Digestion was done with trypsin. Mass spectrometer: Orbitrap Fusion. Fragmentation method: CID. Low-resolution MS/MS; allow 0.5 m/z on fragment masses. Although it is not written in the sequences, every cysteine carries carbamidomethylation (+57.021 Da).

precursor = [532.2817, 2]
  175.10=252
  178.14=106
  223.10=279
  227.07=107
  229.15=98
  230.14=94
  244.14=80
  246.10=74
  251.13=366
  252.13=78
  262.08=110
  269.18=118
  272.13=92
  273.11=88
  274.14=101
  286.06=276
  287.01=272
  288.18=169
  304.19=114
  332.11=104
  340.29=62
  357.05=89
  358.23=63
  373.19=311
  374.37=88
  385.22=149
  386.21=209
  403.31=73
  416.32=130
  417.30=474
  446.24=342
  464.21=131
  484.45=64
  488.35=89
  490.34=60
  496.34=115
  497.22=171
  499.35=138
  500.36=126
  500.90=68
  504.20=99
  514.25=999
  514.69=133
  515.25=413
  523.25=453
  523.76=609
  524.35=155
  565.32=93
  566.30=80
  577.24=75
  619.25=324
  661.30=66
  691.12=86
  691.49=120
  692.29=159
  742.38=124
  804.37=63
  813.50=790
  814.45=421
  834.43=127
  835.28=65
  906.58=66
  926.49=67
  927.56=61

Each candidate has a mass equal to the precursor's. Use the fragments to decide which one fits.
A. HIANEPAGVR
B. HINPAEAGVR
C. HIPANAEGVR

Result: A, HIANEPAGVR. b and y ions matched to peaks: 10 for A, 7 for B and 7 for C.

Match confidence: 0.99
Identified fragments: 175.10 y1+, 223.10 a2+, 251.13 b2+, 274.14 y2+, 304.19 b3-H2O+, 385.22 y4-NH3+, 499.35 y5+, 523.76 prec-H2O++, 565.32 b5+, 742.38 y7+, 813.50 y8+, 814.45 y8+ isotope, 926.49 y9+